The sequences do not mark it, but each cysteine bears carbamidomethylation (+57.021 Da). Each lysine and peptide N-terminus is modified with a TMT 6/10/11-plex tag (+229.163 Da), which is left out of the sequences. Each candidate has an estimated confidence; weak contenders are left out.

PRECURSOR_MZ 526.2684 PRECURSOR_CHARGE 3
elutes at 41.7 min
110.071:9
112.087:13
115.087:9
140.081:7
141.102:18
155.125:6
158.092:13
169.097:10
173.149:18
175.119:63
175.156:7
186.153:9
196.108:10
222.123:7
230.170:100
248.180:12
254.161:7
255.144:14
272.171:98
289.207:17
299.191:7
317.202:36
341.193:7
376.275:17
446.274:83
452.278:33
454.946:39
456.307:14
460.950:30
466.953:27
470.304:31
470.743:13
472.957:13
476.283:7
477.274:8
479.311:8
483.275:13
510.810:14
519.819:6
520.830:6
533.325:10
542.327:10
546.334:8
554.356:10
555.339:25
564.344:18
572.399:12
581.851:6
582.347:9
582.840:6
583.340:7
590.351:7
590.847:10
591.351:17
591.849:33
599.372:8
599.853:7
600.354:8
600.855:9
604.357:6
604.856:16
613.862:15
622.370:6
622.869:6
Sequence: SPSVKT[Phospho]S[Phospho]PR
Probability: 0.70
Competing matches: SPS[Phospho]VKTS[Phospho]PR 0.25
These differ only in where the modification sits.
Precursor neutral mass: 1575.783 Da
Fragment annotation, assuming the first: 175.119: y1, 272.171: y2, 317.202: b1, 600.354: b4, 479.311: b5^2, 158.092: y1-17, 254.161: y2-18, 255.144: y2-17, 341.193: y3-98, 483.275: b3-18, 582.347: b4-18, 470.304: b5-18^2, 520.830: b6-98^2, 289.207: a1, 112.087: imm. R-17, 230.170: cleaved tag

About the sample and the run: Sample source (organism): Homo sapiens. Conditions of this sample: strain: HuCCT1; material: biliary tract cancer cells; extract: IMAC phosphopeptide enrichment. The peptides come from proteins digested with trypsin. Acquisition was done on Q Exactive.